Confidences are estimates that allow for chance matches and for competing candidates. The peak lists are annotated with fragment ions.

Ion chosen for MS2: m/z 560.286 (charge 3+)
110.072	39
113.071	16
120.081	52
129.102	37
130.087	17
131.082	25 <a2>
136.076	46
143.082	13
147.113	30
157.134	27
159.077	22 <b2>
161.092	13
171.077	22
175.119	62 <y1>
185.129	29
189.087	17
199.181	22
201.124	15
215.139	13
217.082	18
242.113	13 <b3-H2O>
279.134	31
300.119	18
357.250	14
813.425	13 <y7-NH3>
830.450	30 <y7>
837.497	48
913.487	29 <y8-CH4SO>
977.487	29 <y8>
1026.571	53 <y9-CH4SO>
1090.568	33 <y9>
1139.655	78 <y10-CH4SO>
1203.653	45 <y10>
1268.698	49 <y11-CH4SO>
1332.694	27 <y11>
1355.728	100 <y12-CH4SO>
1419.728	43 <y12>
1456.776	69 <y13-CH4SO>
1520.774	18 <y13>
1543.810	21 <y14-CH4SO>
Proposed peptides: {"ASTSELLM[+15.9949]GLEEARR": "firm, 99%"}
Formula: C68H119N21O26S
Share of listed intensity explained: 59%
Bonds covered: 8 of 14
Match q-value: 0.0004
Residues whose order the peaks leave open: A1-S2, G9-R14

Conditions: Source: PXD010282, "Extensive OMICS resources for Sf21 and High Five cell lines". Organisms in this study: Spodoptera frugiperda and Trichoplusia ni. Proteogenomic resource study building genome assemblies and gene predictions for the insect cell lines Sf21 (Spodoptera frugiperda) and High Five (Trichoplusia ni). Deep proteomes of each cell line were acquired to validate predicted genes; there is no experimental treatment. The sample: strain: Sf21; material: cells; extract: tryptic peptides, high pH reversed-phase prefractionated; method: MaxQuant Andromeda peak list, HCD FTMS. The digesting enzyme was trypsin. These are deconvoluted peaks, so an ion of higher charge, the precursor included, can appear at its 1+ m/z.